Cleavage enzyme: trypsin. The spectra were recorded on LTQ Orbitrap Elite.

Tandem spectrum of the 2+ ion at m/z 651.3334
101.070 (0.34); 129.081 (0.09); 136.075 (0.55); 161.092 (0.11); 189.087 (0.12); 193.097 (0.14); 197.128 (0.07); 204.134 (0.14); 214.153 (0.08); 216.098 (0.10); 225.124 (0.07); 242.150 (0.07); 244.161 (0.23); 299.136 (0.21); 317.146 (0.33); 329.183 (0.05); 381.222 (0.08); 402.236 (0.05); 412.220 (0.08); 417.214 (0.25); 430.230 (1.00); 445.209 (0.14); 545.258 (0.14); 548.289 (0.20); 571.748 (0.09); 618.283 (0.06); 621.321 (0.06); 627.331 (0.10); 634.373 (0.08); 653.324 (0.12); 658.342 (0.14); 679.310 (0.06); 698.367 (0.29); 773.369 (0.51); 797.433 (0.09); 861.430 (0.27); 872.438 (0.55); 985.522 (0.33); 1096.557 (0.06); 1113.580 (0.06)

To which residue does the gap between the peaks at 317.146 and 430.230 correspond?
They sit 113.084 apart, and that matches leucine or isoleucine (L/I) (residue mass 113.084).

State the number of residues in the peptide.
12 residues long.

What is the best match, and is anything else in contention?
TSQLVDLDPEGK
P(correct): 0.99

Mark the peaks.
* 101.070 = Q immonium
* 161.092 = a2
* 189.087 = b2
* 204.134 = y2
* 216.098 = internal SQ
* 242.150 = internal QL
* 299.136 = b3-H2O
* 317.146 = b3
* 329.183 = internal SQL
* 402.236 = a4
* 412.220 = b4-H2O
* 430.230 = b4
* 545.258 = y5
* 548.289 = y10-H2O^2+
* 658.342 = y6
* 773.369 = y7
* 872.438 = b8
* 985.522 = y9
* 1096.557 = y10-NH3
* 1113.580 = y10

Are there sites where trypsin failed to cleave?
None.

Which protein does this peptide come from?
arginine kinase (HPBE_LOCUS20030, A0A183GCV2), residues 138 to 149.

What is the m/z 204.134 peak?
m/z 204.134 corresponds to y2, i.e. the last 2 residues (GK), charge 1+.